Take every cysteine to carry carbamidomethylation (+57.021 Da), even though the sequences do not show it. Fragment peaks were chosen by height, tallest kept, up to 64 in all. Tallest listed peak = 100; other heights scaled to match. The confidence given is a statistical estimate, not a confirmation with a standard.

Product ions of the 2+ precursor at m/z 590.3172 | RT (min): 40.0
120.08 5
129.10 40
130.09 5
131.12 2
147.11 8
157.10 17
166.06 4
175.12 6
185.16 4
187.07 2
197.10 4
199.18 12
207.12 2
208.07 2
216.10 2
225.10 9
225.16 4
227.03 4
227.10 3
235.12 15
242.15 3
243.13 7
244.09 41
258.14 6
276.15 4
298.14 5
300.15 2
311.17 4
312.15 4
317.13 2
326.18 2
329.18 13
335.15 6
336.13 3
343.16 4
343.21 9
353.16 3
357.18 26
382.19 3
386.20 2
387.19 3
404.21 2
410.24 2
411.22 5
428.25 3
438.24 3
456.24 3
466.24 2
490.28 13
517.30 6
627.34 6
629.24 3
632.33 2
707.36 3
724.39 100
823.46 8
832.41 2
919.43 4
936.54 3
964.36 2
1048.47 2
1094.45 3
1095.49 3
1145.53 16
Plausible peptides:
* GGELVPHFPAR, 99%
Formula: C54H82N16O14
Theoretical neutral mass: 1178.6196 Da
Mass error: +0.2 ppm
Matched intensity: 55%
Bonds covered: 7 of 10
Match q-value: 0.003
Source protein: Filamin-B (FLNB, O75369)
Species: Homo sapiens
Stretches of unproven order: G1-E3, P9-A10
Ion assignments:
120.08 5 imm. F
129.10 40 ?
130.09 5 ?
131.12 2 ?
147.11 8 ?
157.10 17 ?
166.06 4 ?
175.12 6 y_1
185.16 4 ?
187.07 2 int(GE)
197.10 4 ?
199.18 12 ?
207.12 2 int(PH-28)
208.07 2 ?
216.10 2 a_3
225.10 9 ?
225.16 4 ?
227.03 4 ?
227.10 3 ?
235.12 15 int(PH)
242.15 3 ?
243.13 7 int(EL)
244.09 41 b_3
258.14 6 ?
276.15 4 ?
298.14 5 ?
300.15 2 int(GEL)
311.17 4 ?
312.15 4 ?
317.13 2 ?
326.18 2 y_3-17
329.18 13 a_4
335.15 6 ?
336.13 3 ?
343.16 4 ?
343.21 9 y_3
353.16 3 ?
357.18 26 b_4
382.19 3 int(PHF)
386.20 2 ?
387.19 3 ?
404.21 2 ?
410.24 2 ?
411.22 5 ?
428.25 3 a_5
438.24 3 ?
456.24 3 b_5
466.24 2 ?
490.28 13 y_4
517.30 6 ?
627.34 6 y_5
629.24 3 ?
632.33 2 ?
707.36 3 y_6-17
724.39 100 y_6
823.46 8 y_7
832.41 2 ?
919.43 4 ?
936.54 3 y_8
964.36 2 ?
1048.47 2 ?
1094.45 3 ?
1095.49 3 ?
1145.53 16 ?

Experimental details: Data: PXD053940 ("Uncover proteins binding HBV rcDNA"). The sample comes from Homo sapiens. Host proteins taking part in repair of hepatitis B virus relaxed circular DNA into cccDNA were sought with an in vitro repair system. Streptavidin beads carrying biotinylated HBV rcDNA, or beads without rcDNA as control, were incubated with HepG2-NTCP-K7 cell extract, and the bound proteins were identified by mass spectrometry. Conditions of this sample: strain: HepG2-NTCP-K7; material: cell extract; time: 5 min; extract: streptavidin bead pull-down, urea elution. The enzyme used for digestion was trypsin. Mass spectrometer: Orbitrap Exploris 480. Fragmentation method: HCD.